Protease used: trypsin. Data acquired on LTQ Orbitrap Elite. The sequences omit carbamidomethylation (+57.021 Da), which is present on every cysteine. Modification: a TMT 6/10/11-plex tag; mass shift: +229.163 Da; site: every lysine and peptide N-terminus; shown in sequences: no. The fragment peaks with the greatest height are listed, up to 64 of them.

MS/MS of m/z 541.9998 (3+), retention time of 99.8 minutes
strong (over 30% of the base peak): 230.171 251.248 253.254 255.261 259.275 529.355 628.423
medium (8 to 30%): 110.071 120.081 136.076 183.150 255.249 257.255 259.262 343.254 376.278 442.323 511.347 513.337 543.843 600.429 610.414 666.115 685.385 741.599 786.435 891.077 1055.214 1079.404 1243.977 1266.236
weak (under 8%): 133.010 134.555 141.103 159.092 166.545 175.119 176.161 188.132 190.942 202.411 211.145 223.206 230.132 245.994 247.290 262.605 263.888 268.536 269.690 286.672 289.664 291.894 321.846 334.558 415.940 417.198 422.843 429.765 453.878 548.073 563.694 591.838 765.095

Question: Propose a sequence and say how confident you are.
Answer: LVSVPITGDHK
Confidence in the match: secure
Other candidates: n/a

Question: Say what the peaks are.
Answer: 110.071 [imm(H)] | 230.171 [whole tag] | 343.254 [b1] | 376.278 [y1] | 442.323 [b2] | 511.347 [b3-18] | 513.337 [y2] | 529.355 [b3] | 591.838 [y9(2+)] | 600.429 [a4] | 610.414 [b4-18] | 628.423 [b4] | 685.385 [y4] | 786.435 [y5]

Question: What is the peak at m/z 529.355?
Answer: What appears at m/z 529.355 is b3, namely the first 3 residues (LVS), charge 1+.

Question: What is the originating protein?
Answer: Reelin (MGAL_10B036590, A0A8B6HAQ7), residues 424 to 434.

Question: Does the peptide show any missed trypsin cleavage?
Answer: Missed sites: 0.

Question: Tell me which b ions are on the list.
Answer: b1, b2, b3 and b4.